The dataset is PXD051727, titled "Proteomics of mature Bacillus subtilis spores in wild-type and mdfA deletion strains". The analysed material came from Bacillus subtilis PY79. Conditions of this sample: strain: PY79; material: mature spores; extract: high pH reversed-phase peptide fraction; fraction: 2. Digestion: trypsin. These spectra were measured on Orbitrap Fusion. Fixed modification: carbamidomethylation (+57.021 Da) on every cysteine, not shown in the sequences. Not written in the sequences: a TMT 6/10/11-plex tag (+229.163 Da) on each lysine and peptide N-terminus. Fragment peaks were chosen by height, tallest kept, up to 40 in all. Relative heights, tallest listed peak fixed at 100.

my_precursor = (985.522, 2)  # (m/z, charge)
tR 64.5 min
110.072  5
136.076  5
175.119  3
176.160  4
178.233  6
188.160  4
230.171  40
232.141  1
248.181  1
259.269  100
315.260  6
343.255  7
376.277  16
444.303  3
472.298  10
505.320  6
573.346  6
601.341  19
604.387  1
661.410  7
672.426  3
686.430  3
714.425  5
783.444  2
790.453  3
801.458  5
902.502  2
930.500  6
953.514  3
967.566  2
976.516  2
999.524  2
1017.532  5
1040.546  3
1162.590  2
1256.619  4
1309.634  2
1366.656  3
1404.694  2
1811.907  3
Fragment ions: 376.277 y1, 505.320 y2, 604.387 y3, 661.410 y4, 790.453 y5, 953.514 y6, 1040.546 y7, 1256.619 y9, 343.255 b1, 472.298 b2, 601.341 b3, 714.425 b4, 801.458 b5, 930.500 b6, 1017.532 b7, 1309.634 b9, 1366.656 b10, 783.444 b5-H2O, 999.524 b7-H2O, 1162.590 b8-H2O, 315.260 a1, 444.303 a2, 573.346 a3, 686.430 a4, 902.502 a6, 976.516 parent-H2O++, 136.076 imm(Y), 230.171 cleaved tag
Proposed sequence: LEEISESYEGVEK
Conf.: confident
Modifications: only the fixed ones; Formula: C81[13C]8H142N16[15N]2O31; Calculated mass: 1969.0297 Da; Explained intensity: 57%; Bonds covered: 12 of 12; Protein: Ribonuclease Y (rny, O31774); Residues: 448-460; Taxon: Bacillus subtilis; Neutral mass: 1969.029 Da; Residues whose order the peaks leave open: none